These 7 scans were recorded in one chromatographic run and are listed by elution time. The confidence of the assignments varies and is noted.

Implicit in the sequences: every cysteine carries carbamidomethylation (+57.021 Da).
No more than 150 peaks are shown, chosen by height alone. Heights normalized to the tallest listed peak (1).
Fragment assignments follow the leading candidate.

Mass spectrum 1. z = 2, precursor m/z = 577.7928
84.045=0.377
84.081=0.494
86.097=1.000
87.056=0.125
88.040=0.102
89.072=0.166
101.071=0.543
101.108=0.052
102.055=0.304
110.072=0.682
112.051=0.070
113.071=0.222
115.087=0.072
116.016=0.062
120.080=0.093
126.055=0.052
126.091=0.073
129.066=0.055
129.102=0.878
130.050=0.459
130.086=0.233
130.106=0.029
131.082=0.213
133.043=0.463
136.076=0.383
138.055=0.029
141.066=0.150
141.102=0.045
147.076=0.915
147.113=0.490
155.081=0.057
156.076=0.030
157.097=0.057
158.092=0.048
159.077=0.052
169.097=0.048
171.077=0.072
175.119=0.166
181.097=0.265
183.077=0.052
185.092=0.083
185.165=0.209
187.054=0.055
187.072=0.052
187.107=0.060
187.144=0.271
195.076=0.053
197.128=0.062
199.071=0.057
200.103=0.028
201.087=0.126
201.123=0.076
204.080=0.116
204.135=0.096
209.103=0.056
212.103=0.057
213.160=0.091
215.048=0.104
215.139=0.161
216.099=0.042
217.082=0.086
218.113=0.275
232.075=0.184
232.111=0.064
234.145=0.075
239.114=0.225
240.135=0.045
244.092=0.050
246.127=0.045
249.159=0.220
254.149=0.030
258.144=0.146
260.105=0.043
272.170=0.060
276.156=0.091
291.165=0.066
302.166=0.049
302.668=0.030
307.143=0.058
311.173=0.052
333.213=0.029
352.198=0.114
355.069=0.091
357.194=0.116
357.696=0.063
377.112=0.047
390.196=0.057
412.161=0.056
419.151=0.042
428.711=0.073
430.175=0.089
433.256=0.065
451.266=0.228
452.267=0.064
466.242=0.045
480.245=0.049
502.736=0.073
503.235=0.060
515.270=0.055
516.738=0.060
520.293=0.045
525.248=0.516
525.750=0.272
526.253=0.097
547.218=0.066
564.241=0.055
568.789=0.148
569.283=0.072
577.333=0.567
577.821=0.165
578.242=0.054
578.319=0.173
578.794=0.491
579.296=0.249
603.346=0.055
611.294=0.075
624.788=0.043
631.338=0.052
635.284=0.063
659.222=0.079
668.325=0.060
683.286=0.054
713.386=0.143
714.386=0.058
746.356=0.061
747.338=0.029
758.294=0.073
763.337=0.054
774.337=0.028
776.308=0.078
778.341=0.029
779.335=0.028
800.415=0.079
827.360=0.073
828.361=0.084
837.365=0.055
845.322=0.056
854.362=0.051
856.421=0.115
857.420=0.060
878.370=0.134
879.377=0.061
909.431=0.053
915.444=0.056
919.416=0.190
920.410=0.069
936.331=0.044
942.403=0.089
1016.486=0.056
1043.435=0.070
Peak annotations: y1 +K 147.113; y2 +G 204.135; y3 +S 291.165; y6 +VNV 603.346; b2 +EG 187.072; y1-H2O 129.102; y1-NH3 130.086; y2-NH3 187.107; b7-H2O 747.338; a1 102.055; a2 159.077; precursor-H2O 2+ 568.789; precursor-NH3 2+ 569.283; E-H2O immonium 84.045; K-NH3 immonium 84.081; L/I immonium 86.097; N immonium 87.056; D immonium 88.040; K immonium 101.108; H immonium 110.072; y1-H2O 13C 130.106
Match: EGDHIVNVSGK (30%); alternatively anything else (70%)

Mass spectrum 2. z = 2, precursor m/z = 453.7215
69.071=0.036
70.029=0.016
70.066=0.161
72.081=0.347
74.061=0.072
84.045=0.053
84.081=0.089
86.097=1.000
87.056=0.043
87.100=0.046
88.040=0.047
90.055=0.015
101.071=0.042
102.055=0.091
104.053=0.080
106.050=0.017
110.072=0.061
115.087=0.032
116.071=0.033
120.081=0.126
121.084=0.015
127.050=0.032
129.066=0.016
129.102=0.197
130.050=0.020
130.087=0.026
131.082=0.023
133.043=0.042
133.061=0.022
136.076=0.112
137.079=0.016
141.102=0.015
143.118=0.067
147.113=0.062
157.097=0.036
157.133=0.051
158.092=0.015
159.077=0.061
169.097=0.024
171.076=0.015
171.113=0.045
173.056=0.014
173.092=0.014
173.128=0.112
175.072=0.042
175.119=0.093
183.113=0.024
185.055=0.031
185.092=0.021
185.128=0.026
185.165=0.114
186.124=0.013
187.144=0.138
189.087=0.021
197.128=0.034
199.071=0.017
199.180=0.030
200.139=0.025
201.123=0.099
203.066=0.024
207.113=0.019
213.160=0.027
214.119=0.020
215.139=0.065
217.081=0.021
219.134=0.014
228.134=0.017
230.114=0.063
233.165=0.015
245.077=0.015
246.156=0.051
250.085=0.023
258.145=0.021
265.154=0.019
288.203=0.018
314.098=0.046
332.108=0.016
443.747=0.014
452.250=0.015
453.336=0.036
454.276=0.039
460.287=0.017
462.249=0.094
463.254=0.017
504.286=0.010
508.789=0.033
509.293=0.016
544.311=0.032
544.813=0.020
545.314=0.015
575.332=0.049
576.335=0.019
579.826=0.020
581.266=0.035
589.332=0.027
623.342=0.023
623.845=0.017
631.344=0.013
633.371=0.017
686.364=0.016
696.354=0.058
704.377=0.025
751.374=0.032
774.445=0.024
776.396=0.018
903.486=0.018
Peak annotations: y1 +R 175.119; y4 +GVM 462.249; y5 +I 575.332; y6 +E 704.377; b2 +DS 203.066; b3 +E 332.108; y1-NH3 158.092; y6-H2O 686.364; b2-H2O 185.055; b3-H2O 314.098; a1 88.040; a2 175.072; V immonium 72.081; E-H2O immonium 84.045; L/I immonium 86.097; E immonium 102.055; M immonium 104.053; L/I immonium 13C 87.100; y4 13C 463.254; y5 13C 576.335
Match: DSEIGVMR (50%); alternatively anything else (50%)

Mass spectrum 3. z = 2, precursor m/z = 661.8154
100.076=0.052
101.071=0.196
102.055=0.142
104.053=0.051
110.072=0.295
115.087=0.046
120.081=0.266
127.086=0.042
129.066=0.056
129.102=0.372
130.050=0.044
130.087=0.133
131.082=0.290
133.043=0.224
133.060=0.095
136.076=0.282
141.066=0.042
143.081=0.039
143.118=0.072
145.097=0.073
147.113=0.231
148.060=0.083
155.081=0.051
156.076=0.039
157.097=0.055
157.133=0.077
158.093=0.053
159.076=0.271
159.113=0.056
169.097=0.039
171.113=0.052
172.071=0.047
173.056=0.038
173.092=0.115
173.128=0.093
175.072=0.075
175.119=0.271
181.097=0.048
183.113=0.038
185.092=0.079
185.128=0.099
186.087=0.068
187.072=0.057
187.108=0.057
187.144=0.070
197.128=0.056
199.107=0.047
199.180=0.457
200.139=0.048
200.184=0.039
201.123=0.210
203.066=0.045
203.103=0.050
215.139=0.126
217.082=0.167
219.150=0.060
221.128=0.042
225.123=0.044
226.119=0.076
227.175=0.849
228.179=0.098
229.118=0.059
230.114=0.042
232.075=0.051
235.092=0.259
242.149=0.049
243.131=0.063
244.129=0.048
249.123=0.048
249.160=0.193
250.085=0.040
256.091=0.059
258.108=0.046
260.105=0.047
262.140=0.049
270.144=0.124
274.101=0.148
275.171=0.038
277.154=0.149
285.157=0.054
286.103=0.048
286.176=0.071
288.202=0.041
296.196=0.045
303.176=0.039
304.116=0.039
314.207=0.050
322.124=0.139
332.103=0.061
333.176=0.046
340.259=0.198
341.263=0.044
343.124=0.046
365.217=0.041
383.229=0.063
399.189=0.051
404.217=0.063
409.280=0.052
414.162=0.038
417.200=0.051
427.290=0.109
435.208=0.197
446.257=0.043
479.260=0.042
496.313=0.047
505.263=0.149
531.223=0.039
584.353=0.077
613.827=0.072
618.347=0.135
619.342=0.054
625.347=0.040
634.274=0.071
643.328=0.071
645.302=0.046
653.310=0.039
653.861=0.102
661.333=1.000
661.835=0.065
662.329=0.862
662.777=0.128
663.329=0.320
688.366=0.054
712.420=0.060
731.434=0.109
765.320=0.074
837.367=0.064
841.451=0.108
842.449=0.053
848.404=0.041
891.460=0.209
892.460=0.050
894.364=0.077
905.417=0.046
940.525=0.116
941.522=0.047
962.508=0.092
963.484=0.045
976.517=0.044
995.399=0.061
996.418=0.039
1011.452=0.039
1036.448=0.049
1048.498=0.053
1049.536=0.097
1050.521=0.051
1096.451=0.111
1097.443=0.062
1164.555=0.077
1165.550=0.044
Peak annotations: y1 +R 175.119; y2 +Q 303.176; y5 +SDE 634.274; y6 +M 765.320; y7 +E 894.364; y8 +T 995.399; y9 +T 1096.451; b2 +LL 227.175; y1-NH3 158.093; a2 199.180; precursor-NH3 2+ 653.310; Q immonium 101.071; E immonium 102.055; M immonium 104.053; a2 13C 200.184; b2 13C 228.179
Match: LLTTEMSDEQR (90%)
Bond coverage: 7 of 10; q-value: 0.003; Organism: Giardia intestinalis

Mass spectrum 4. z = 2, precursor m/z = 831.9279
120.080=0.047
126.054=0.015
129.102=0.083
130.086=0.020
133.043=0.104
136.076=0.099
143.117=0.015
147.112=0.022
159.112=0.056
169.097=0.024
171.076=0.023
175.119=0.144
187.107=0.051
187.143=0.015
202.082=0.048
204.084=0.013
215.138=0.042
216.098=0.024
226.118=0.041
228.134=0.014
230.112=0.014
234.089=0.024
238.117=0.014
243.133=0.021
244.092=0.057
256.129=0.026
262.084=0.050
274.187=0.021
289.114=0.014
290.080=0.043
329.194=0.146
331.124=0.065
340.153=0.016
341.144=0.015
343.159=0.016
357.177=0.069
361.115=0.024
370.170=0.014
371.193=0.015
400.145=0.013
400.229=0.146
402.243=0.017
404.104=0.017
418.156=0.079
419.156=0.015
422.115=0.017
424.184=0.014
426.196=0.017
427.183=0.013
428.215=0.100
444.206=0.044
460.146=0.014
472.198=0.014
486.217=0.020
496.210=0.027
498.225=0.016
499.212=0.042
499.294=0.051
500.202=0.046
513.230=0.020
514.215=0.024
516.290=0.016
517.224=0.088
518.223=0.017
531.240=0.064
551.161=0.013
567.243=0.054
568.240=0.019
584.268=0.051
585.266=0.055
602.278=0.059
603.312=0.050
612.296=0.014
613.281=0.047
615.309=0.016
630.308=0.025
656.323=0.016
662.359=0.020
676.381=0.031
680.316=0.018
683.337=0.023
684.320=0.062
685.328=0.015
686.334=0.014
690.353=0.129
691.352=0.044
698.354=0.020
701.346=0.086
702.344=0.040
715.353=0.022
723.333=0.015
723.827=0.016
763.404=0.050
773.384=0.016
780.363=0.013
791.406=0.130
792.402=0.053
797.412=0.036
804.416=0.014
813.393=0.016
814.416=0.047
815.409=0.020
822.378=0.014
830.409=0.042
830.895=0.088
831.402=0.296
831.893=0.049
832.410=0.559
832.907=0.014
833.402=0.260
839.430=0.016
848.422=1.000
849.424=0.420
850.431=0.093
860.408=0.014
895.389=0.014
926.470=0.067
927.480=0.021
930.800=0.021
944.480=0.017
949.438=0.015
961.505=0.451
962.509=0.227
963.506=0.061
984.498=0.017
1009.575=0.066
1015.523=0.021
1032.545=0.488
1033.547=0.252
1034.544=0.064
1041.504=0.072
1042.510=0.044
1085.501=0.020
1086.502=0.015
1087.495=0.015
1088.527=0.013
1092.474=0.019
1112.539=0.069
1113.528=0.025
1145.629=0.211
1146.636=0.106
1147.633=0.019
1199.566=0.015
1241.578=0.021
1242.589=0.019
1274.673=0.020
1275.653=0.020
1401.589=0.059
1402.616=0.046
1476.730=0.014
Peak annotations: none
Match: no confident match
A peptide near this m/z would explain some peaks: CTCEADYTYVAPGR/2 at m/z 831.85, with y1 175.119; b2 262.084; y3 329.194; y4 400.229; b3 422.115; b4 551.161; y6 662.359; y8 926.470; y9 1041.504; y10 1112.539; y11 1241.578

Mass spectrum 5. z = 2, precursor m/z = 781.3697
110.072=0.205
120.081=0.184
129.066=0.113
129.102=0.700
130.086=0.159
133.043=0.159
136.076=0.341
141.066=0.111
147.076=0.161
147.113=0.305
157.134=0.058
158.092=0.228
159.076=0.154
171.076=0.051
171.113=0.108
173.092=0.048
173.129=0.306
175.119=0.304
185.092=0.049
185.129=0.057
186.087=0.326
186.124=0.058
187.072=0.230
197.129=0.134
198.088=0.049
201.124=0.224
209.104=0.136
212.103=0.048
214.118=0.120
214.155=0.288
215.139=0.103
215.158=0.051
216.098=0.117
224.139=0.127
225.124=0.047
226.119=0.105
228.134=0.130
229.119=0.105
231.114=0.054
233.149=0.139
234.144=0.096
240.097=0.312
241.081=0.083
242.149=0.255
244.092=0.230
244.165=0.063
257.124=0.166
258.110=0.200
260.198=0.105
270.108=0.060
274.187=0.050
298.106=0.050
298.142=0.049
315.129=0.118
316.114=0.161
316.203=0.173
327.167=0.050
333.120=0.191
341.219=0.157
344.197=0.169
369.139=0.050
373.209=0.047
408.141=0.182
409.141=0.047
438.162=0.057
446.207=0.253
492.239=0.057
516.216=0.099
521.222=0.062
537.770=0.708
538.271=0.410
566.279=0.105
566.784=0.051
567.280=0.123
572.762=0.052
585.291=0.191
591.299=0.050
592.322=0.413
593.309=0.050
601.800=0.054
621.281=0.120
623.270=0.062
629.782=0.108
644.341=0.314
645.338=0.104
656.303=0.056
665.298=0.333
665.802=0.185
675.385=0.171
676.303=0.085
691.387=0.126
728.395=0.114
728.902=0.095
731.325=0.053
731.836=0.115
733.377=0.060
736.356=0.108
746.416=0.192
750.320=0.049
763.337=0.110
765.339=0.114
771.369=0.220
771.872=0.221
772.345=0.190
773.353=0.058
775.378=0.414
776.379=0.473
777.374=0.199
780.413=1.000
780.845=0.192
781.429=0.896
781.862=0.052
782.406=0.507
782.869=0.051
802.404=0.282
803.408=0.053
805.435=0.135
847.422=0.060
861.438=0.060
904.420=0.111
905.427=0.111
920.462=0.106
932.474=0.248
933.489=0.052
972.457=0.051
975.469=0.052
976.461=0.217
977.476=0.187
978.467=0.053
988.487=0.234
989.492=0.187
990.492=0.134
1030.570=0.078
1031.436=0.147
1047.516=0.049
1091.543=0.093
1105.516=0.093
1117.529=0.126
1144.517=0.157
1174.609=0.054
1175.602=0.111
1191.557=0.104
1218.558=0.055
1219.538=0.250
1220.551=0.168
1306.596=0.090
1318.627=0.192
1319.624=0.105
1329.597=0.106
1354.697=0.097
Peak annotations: y1 +K 147.113; y2 +S 234.144; y5 +EEV 591.299; y7 +AA 733.377; y8 +Q 861.438; y11 +SVQ 1175.602; b2 +EQ 258.110; y1-H2O 129.102; y1-NH3 130.086; y6-H2O 644.341; y9-NH3 972.457; b2-H2O 240.097; b2-NH3 241.081; b3-H2O 369.139; y6-H2O 13C 645.338
Match: EQESVQQAAEEVSK (70%); alternatively anything else (30%)

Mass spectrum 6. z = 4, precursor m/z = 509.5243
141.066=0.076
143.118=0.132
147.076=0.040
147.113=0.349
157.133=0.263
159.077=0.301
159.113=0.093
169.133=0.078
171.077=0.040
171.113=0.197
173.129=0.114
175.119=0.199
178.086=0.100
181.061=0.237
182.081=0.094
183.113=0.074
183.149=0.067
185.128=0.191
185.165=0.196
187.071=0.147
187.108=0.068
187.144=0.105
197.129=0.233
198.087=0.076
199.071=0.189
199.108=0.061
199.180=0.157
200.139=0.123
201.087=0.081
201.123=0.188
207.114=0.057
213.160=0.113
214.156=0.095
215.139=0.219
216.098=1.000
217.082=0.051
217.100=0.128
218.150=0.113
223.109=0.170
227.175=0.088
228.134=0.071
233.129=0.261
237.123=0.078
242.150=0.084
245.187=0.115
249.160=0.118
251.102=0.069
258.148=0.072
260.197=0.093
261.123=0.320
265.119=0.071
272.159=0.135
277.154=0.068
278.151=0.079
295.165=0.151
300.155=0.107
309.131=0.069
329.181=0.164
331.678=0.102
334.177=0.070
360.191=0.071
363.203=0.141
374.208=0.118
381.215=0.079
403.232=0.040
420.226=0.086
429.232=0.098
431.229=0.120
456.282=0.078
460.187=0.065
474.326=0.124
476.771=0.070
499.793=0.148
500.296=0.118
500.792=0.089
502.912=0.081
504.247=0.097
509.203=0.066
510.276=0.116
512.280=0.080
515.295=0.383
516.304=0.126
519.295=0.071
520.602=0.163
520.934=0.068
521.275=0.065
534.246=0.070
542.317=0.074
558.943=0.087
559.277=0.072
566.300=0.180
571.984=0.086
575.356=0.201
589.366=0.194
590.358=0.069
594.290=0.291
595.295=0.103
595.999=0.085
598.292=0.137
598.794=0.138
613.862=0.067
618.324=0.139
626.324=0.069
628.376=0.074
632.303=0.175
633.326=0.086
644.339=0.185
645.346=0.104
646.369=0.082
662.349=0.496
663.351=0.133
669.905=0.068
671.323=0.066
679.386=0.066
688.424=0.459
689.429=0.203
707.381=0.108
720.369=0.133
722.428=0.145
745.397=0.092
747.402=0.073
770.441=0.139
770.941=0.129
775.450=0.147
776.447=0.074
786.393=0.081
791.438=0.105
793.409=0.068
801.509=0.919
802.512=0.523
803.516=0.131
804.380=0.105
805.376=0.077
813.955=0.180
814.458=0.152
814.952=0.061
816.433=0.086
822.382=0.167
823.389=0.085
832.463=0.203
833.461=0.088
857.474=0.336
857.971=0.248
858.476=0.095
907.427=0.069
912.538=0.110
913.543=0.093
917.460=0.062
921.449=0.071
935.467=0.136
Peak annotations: y1 +R 175.119; y5 575.356; y11 2+ 669.905; y13 2+ +SN 770.441; y14 2+ +S 813.955; y15 2+ +S 857.474; y15 3+ 571.984; b2 +YS 251.102; a2 223.109; y13 2+ 13C 770.941; y14 2+ 13C 814.458; y14 2+ 13C2 814.952; y15 2+ 13C 857.971; y15 2+ 13C2 858.476
Match: YSASSSNIRPLHFTVLSR (65%); alternatively anything else (35%)

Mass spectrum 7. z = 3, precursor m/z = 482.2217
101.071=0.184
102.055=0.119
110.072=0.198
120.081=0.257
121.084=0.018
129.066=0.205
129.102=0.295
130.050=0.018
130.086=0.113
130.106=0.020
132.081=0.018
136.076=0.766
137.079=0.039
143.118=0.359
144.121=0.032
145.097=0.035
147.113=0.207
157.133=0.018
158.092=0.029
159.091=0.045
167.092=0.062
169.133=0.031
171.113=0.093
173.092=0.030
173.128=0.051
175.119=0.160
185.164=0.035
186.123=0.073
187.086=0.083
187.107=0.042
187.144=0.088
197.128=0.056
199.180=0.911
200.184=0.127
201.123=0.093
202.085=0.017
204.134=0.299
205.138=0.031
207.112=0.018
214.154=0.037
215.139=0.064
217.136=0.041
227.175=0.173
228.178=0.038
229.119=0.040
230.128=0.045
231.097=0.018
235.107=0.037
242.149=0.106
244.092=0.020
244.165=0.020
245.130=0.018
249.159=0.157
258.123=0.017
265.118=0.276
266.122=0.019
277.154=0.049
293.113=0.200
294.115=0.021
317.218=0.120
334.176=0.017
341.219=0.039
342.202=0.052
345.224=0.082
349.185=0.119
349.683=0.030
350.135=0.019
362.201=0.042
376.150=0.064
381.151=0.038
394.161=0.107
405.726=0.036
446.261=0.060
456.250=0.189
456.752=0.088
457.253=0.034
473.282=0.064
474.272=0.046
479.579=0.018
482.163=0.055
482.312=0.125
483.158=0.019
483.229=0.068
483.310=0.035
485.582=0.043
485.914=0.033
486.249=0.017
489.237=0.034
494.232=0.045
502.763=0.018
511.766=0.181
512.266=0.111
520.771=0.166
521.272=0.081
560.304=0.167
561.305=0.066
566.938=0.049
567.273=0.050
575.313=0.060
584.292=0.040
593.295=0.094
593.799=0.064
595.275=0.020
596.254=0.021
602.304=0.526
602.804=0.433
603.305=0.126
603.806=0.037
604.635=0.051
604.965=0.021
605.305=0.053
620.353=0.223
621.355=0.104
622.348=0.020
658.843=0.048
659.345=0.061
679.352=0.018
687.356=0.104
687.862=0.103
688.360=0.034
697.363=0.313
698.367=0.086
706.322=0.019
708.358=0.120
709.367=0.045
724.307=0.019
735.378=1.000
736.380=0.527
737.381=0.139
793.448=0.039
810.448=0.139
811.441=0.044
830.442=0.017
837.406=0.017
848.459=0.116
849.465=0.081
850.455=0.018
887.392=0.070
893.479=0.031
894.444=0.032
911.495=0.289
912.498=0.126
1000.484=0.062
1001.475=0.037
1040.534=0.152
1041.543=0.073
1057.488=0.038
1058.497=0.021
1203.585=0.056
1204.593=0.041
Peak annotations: none
Match: none found
A peptide near this m/z would explain some peaks: AGIYETLHNELGK/3 at m/z 482.25, with b2 129.066; y1 147.113; y2 204.134; b3 242.149; y3 317.218; y4 446.261; y5 560.304; y6 697.363; y7 810.448; y8 911.495; y9 1040.534

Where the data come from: Origin (species): Giardia lamblia ATCC 50803. Trophozoites grown to 80% confluence in TYI-S-33, PBS-washed pellets lysed in octyl glucopyranoside/6 M urea, reduced, alkylated, on-filter trypsin digest; label-free 150 min C18 reversed-phase gradient on Q Exactive Plus Orbitrap. Sample details: material: trophozoite cells; medium: TYI-S-33; strain: WB-C6; genotype: parental, metronidazole sensitive. Protease used: trypsin. Spectra were recorded on Q Exactive Plus using HCD fragmentation.